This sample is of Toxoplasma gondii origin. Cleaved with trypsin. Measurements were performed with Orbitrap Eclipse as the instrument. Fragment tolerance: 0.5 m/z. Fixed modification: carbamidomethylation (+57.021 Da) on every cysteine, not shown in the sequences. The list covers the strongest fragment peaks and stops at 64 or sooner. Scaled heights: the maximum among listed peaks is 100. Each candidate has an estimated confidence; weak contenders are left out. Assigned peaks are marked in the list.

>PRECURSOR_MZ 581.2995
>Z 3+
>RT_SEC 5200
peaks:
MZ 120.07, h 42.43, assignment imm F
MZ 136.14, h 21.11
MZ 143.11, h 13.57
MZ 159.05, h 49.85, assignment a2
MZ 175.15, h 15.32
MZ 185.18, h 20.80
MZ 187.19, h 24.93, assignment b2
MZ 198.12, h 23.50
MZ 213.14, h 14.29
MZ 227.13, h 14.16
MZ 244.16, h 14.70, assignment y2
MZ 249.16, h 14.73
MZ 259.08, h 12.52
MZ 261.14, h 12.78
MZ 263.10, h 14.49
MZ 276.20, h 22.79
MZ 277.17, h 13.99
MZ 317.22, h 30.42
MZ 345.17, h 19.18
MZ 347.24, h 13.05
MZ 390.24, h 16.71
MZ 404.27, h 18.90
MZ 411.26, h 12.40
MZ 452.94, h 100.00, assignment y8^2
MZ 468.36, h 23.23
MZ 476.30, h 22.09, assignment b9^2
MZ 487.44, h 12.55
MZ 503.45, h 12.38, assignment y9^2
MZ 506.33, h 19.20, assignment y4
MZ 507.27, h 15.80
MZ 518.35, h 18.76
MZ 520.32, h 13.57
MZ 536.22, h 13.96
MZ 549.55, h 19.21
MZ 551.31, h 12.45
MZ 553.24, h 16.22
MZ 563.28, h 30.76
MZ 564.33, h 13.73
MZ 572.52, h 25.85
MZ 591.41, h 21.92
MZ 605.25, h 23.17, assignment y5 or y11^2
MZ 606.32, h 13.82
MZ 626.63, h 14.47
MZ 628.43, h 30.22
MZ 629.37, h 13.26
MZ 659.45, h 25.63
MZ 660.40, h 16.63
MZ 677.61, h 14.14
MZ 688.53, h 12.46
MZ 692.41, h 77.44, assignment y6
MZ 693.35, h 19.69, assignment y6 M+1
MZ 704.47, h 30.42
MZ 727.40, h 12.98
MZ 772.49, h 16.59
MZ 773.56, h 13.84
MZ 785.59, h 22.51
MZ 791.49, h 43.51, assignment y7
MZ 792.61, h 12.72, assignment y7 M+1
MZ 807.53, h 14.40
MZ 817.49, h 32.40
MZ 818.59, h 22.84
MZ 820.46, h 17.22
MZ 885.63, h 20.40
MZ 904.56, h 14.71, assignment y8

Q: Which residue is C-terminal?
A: Lysine, written K.

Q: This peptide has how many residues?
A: Peptide length = 16 residues.

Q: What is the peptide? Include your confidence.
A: SVFQAFGTIVSVDM(ox)PK
Posterior probability: 99%

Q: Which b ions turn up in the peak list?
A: b2 and b9.

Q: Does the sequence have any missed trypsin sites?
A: Zero missed sites.

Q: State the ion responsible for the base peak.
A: You are looking at y8^2 at m/z 452.94, which corresponds to the last 8 residues (IVSVDMPK), charge 2+.

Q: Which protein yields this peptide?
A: RNA recognition motif-containing protein (TGME49_202770, A0A125YU00), residues 93 to 108.